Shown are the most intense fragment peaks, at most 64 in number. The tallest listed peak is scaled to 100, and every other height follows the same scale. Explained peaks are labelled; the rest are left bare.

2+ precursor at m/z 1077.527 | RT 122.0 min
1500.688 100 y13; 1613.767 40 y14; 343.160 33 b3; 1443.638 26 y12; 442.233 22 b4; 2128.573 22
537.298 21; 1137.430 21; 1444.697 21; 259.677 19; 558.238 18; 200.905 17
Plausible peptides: {"VDQVVIGSC(+57.02)TNSSFVD(+57.02)LTR": "doubtful, 35%"}

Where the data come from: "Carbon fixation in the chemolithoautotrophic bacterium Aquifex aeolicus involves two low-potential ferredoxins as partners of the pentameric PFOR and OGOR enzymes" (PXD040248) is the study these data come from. Sample from Aquifex aeolicus. Experimental condition: strain: VF5; material: cells; medium: SME mineral medium with H2/CO2 and thiosulfate; time: late exponential phase; extract: soluble fraction. The proteins were cleaved with trypsin. Instrument: Q Exactive, HCD.